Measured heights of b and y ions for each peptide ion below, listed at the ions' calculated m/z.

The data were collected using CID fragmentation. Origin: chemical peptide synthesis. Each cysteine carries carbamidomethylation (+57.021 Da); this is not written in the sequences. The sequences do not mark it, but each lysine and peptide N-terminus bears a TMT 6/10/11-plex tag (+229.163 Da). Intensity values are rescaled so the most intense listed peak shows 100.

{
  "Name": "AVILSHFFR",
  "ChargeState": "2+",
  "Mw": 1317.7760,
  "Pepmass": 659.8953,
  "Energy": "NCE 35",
  "productMz": [301.207, 322.187, 400.276, 425.771, 460.261, 469.256, 499.305, 509.795, 513.360, 572.839, 606.315, 626.444, 693.347, 713.476, 806.431, 850.535, 919.515, 997.603, 1018.583, 1144.672],
  "rel": [67.0, 8.0, 81.0, 100.0, 1.0, 13.0, 71.0, 1.0, 67.0, 26.0, 22.0, 62.0, 44.0, 78.0, 67.0, 24.0, 96.0, 24.0, 77.0, 30.0],
  "label": ["b1", "y2", "b2", "b6 2+", "y7 2+", "y3", "b7 2+", "y8 2+", "b3", "b8 2+", "y4", "b4", "y5", "b5", "y6", "b6", "y7", "b7", "y8", "b8"]
}

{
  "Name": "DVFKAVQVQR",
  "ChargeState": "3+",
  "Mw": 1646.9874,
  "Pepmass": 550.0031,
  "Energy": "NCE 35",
  "productMz": [175.119, 303.178, 345.197, 402.246, 444.266, 474.800, 510.318, 529.338, 530.305, 559.852, 591.334, 602.872, 623.882, 629.373, 652.406, 673.416, 700.410, 737.445, 1019.629, 1118.697],
  "rel": [14.0, 2.0, 29.0, 7.0, 11.0, 35.0, 65.0, 17.0, 13.0, 49.0, 5.0, 23.0, 88.0, 6.0, 85.0, 72.0, 14.0, 100.0, 2.0, 2.0],
  "label": ["y1", "y2", "b1", "y3", "b2", "b4 2+", "b5 2+", "y7 2+", "y4", "b6 2+", "b3", "y8 2+", "b7 2+", "y5", "y9 2+", "b8 2+", "y6", "b9 2+", "b5", "b6"]
}

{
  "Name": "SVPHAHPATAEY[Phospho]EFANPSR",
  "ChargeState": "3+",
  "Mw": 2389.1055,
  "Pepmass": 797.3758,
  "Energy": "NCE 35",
  "productMz": [262.151, 272.646, 317.202, 325.695, 359.204, 361.213, 410.701, 416.271, 429.743, 473.247, 478.269, 513.323, 513.788, 532.216, 544.284, 564.312, 596.737, 599.830, 632.256, 650.382, 664.351, 682.780, 691.352, 718.298, 721.419, 766.825, 785.866, 820.395, 835.354, 850.388, 858.478, 870.872, 923.922, 939.402, 955.531, 959.440, 987.928, 1016.462, 1026.568, 1037.463, 1063.424, 1064.988, 1108.504, 1127.616, 1192.467, 1198.653, 1263.504, 1327.696, 1364.552, 1435.589, 1532.642, 1570.725],
  "rel": [2.0, 5.0, 10.0, 11.0, 21.0, 8.0, 3.0, 100.0, 71.0, 24.0, 9.0, 7.0, 19.0, 10.0, 12.0, 7.0, 7.0, 15.0, 15.0, 53.0, 22.0, 15.0, 33.0, 30.0, 78.0, 77.0, 50.0, 15.0, 15.0, 18.0, 71.0, 8.0, 11.0, 7.0, 6.0, 21.0, 15.0, 36.0, 4.0, 12.0, 26.0, 16.0, 18.0, 5.0, 9.0, 3.0, 24.0, 2.0, 17.0, 12.0, 40.0, 1.0],
  "label": ["y2", "y5 2+", "b1", "b4 2+", "y3", "b5 2+", "y7 2+", "b2", "b6 2+", "y4", "b7 2+", "b3", "b8 2+", "y8 2+", "y5", "b9 2+", "y9 2+", "b10 2+", "y10 2+", "b4", "b11 2+", "y11 2+", "y6", "y12 2+", "b5", "y13 2+", "b12 2+", "y7", "y14 2+", "b13 2+", "b6", "y15 2+", "b14 2+", "y16 2+", "b7", "b15 2+", "y17 2+", "b16 2+", "b8", "y18 2+", "y8", "b17 2+", "b18 2+", "b9", "y9", "b10", "y10", "b11", "y11", "y12", "y13", "b12"]
}

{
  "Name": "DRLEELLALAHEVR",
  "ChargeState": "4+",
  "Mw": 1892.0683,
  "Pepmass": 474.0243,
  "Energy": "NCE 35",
  "productMz": [175.119, 251.153, 270.648, 274.187, 306.167, 345.197, 362.709, 372.216, 398.227, 403.230, 436.737, 454.769, 493.279, 497.622, 511.311, 516.967, 540.289, 549.821, 573.659, 575.833, 585.340, 611.326, 641.882, 677.401, 696.896, 724.410, 745.930, 774.946, 795.447, 1169.673],
  "rel": [15.0, 2.0, 48.0, 29.0, 15.0, 3.0, 4.0, 4.0, 3.0, 33.0, 6.0, 3.0, 10.0, 17.0, 1.0, 3.0, 70.0, 27.0, 4.0, 1.0, 100.0, 25.0, 53.0, 82.0, 1.0, 4.0, 2.0, 12.0, 3.0, 3.0],
  "label": ["y1", "b2 2+", "y4 2+", "y2", "y5 2+", "b1", "y6 2+", "b4 2+", "y7 2+", "y3", "b5 2+", "y8 2+", "b6 2+", "b11 3+", "y9 2+", "y13 3+", "y4", "b7 2+", "b13 3+", "y10 2+", "b8 2+", "y5", "b9 2+", "b10 2+", "y12 2+", "y6", "b11 2+", "y13 2+", "y7", "b8"]
}